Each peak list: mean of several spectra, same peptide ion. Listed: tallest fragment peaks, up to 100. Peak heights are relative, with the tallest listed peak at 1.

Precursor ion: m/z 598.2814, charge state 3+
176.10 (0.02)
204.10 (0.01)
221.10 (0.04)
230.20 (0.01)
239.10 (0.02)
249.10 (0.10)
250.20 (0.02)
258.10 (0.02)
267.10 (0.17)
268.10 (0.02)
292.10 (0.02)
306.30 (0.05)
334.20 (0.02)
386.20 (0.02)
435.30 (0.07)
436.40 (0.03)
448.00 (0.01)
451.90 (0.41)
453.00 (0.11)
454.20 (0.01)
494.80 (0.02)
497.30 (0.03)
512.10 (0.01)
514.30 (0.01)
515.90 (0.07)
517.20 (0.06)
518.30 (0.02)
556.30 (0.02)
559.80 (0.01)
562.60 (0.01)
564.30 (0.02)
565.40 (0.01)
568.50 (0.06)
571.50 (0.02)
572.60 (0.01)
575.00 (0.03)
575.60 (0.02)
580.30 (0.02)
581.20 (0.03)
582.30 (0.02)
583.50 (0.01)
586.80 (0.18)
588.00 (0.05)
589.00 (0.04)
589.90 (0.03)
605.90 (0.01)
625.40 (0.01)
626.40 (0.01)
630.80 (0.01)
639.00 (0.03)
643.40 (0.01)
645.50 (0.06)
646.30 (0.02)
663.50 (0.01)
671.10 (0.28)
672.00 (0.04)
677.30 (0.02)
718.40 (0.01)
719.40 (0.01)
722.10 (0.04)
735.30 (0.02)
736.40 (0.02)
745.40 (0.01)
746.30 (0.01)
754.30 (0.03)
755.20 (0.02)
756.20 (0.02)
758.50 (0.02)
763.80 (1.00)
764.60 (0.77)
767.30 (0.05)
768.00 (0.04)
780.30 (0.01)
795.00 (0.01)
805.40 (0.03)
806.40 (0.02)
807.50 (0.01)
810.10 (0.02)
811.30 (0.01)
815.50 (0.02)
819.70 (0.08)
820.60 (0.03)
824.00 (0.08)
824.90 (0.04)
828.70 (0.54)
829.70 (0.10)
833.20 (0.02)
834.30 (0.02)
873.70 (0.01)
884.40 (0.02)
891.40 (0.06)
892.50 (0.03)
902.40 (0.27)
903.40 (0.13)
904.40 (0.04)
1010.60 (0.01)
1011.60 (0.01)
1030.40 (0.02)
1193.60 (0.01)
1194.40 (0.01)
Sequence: HEWFYKPC(cam)GAPC(cam)LK, near certain
PTMs: carbamidomethylation on C8 and carbamidomethylation on C12; Monoisotopic mass: 1791.8225 Da; Order not shown by the fragments: F4-Y5, G9-A10, P11-C12
What each peak is:
517.20  y4
645.50  y6 +GA
805.40  y7 +C(cam)
902.40  y8 +P
451.90  y8^2
515.90  y9^2 +K
671.10  y11^2 +FY
763.80  y12^2 +W
828.70  y13^2 +E
267.10  b2 +HE
891.40  b6
494.80  b7^2 +P
575.00  b8^2 +C(cam)
639.00  b10^2 +GA
767.30  b12^2 +PC(cam)
824.00  b13^2 +L
249.10  b2-18
239.10  a2
819.70  y13-18^2 or y13-17^2
518.30  y4 M+1
892.50  b6 M+1
903.40  y8 M+1

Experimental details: Origin (species): Gallus gallus. Ion dissociation was performed by CID. Fragment tolerance: 0.5 m/z.